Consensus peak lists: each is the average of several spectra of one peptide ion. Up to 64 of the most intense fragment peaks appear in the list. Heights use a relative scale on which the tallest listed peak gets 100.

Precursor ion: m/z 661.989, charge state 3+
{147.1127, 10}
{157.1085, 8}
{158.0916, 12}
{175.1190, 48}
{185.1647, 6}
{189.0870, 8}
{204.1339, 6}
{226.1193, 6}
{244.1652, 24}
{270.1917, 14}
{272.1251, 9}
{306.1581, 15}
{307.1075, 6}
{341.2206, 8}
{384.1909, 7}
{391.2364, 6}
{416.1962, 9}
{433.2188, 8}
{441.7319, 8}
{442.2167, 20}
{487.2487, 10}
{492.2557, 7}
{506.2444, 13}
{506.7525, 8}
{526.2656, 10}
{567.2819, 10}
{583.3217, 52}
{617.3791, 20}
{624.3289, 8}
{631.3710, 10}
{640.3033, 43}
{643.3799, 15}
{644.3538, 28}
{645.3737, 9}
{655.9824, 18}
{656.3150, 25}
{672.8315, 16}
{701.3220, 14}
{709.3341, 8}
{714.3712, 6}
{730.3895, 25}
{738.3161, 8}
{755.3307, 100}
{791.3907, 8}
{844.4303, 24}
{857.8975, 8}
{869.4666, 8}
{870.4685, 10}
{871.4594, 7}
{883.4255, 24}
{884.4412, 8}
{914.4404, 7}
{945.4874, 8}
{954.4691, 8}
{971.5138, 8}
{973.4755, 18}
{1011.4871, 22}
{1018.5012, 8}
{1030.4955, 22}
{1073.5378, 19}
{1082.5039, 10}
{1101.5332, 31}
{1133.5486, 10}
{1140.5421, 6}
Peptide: RLPTDFNEGAKN[Deamidated]NTYSR
P(correct): 98%
Alternatives: -
Modifications: deamidation on N12
Chemical formula: C84H130N26O30
Intensity explained: 68%
Protein match: Ferrichrome outer membrane transporter/phage receptor (fhuA, P06971)
Residues: 294-310
Species: Escherichia coli
What each peak is: 157.1085 is y1-H2O, 158.0916 is y1-NH3, 175.1190 is y1, 270.1917 is b2, 433.2188 is y7-H2O²⁺, 442.2167 is y7²⁺, 487.2487 is b8²⁺, 506.2444 is y9²⁺, 506.7525 is b9-H2O²⁺, 526.2656 is y4, 583.3217 is b5, 640.3033 is y5, 655.9824 is precursor-H2O³⁺, 656.3150 is precursor-NH3³⁺, 672.8315 is b12²⁺, 701.3220 is y12²⁺, 730.3895 is b6, 738.3161 is y6-NH3, 755.3307 is y6, 844.4303 is b7, 857.8975 is y15²⁺, 883.4255 is y7, 884.4412 is y7 isotope, 914.4404 is y16²⁺, 945.4874 is a8, 954.4691 is y8, 973.4755 is b8, 1011.4871 is y9, 1030.4955 is b9, 1073.5378 is a10, 1101.5332 is b10, 1140.5421 is y10

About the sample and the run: The biological material was derived from Escherichia coli. Fragmentation mode: HCD.